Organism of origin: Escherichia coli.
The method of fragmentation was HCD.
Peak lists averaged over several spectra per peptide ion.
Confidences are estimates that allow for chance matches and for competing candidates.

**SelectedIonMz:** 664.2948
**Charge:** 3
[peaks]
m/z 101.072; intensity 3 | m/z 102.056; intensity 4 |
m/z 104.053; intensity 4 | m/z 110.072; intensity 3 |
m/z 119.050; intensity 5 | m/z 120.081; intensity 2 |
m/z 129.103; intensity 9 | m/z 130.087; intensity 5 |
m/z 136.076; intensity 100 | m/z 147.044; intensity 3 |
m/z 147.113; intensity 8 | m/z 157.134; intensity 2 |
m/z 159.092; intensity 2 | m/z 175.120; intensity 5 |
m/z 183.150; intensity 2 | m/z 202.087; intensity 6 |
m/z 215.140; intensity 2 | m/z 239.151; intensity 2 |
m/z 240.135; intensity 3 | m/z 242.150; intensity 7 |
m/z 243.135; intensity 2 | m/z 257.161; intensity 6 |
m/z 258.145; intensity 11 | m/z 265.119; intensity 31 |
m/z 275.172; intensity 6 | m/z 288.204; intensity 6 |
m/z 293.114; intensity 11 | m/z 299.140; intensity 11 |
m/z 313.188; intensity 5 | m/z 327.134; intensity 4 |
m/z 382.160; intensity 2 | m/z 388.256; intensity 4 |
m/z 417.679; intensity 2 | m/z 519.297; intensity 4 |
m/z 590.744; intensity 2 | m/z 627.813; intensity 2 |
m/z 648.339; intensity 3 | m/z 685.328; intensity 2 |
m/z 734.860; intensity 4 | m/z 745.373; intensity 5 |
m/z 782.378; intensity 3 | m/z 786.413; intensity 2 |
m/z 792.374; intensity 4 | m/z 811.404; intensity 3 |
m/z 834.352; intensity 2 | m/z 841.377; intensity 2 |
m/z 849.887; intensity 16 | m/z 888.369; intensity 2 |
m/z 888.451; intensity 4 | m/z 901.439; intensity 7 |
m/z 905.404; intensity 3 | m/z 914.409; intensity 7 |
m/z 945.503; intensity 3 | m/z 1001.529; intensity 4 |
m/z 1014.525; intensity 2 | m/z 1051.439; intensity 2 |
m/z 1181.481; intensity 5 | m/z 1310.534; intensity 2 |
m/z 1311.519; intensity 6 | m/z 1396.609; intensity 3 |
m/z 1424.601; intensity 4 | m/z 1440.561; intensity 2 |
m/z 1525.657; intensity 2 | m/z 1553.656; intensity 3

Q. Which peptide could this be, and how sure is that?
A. YEDDVDRESAYEMLQK
Posterior probability: 99%

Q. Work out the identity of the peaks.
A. 101.072 [immonium Q] | 102.056 [immonium E] | 104.053 [immonium M] | 129.103 [y1-H2O] | 130.087 [y1-NH3] | 136.076 [immonium Y] | 147.113 [y1] | 242.150 [internal-LQ] | 257.161 [y2-H2O] | 258.145 [y2-NH3] | 265.119 [a2] | 275.172 [y2] | 293.114 [b2] | 388.256 [y3] | 519.297 [y4] | 590.744 [b10²⁺] | 627.813 [y10²⁺] | 648.339 [y5] | 685.328 [y11²⁺] | 734.860 [y12²⁺] | 792.374 [y13²⁺] | 811.404 [y6] | 841.377 [y14-NH3²⁺] | 849.887 [y14²⁺] | 905.404 [y15-H2O²⁺] | 914.409 [y15²⁺]

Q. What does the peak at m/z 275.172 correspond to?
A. The signal at m/z 275.172 corresponds to y2, namely the last 2 residues (QK), charge 1+.